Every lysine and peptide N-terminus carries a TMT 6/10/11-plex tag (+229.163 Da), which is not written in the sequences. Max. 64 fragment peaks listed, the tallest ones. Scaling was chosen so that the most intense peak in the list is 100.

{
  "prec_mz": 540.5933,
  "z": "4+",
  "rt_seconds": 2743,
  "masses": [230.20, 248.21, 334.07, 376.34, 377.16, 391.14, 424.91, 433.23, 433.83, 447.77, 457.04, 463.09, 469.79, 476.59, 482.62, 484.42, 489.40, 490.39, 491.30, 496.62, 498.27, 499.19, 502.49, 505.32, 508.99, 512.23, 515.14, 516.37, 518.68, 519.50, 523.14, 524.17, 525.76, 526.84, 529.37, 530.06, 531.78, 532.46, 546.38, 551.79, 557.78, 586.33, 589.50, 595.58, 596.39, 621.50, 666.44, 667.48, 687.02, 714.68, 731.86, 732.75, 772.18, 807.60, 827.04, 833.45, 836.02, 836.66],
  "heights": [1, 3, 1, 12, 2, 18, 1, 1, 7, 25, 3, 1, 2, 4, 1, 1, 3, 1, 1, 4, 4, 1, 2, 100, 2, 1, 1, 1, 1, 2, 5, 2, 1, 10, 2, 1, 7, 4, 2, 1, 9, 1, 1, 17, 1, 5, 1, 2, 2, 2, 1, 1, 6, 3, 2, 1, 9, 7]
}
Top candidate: LKLVSELWDAGIK
Match confidence: 99%
Other possibilities: none close
Elemental formula: C93[13C]12H174N19[15N]3O25
Error: +4.9 ppm
Intensity explained: 15%
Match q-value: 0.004
Protein match: Histidine--tRNA ligase, cytoplasmic (HARS1, P12081)
Interpreted peaks: y1 376.34; y2 489.40; y3 546.38; b4^2+ 457.04; b7^2+ 621.50; b9^2+ 772.18; b10^2+ 807.60; b11^2+ 836.02; b11-H2O^2+ 827.04; y1 M+1 377.16; y2 M+1 490.39

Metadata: organism=Homo sapiens. enzyme=trypsin. The instrument was Orbitrap Fusion Lumos, and the fragmentation method was CID. Expect fragment mass errors of up to 0.5 m/z.